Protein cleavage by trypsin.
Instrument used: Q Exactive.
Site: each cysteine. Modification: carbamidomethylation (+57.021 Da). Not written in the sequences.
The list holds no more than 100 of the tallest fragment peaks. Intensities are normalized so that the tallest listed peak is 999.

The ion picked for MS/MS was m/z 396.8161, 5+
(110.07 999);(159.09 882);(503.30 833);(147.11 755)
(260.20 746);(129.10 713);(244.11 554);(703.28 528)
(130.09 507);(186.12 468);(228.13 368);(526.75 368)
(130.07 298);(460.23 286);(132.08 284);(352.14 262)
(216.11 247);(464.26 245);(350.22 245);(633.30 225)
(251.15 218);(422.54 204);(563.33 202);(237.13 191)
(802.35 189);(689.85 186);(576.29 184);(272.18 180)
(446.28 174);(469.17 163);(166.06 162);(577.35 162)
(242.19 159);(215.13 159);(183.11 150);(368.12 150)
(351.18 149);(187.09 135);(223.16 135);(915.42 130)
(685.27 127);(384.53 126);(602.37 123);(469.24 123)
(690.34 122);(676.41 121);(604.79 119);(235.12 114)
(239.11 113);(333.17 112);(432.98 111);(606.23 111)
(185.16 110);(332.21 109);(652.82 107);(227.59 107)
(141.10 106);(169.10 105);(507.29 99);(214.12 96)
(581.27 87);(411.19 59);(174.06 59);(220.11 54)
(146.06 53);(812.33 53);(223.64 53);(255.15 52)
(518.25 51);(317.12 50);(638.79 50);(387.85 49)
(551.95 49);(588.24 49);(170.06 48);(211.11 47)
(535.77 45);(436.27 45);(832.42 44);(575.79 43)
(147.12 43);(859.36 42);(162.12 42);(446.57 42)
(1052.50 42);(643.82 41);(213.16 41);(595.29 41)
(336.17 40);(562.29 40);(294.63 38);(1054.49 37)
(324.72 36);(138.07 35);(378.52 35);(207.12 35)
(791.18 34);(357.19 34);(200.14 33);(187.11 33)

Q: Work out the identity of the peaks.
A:
y1	147.11
y2	260.20
y3	446.28
y3++	223.64
y4	503.30
y5	602.37
y7	832.42
y9++	535.77
y11++	652.82
y14+++	551.95
b2	228.13
b4	464.26
b5	577.35
b6	676.41
b12++	689.85
b12+++	460.23
y1-H2O	129.10
y1-NH3	130.09
y2-H2O	242.19
y3-NH3++	215.13
y9-H2O	1052.50
y10-H2O++	595.29
y11-H2O++	643.82
b2-NH3	211.11
a2	200.14
a4	436.27
internal LV-CO	185.16
internal NV-CO	186.12
internal PH-CO	207.12
internal LV	213.16
internal NV	214.12
internal GW-CO	216.11
internal HL-CO	223.16
internal PH	235.12
internal VH	237.13
internal HT	239.11
internal GW	244.11
internal HL	251.15
internal PHT	336.17
internal VHL	350.22
internal NVH	351.18
internal GWL	357.19
internal HDD	368.12
internal THDD	469.17
internal PHTHDD	703.28
imm. H	110.07
imm. W	159.09

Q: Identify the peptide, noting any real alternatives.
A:
1) LNVHLVPHTHDDVGWLK, 99%

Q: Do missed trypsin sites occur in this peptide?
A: There are none.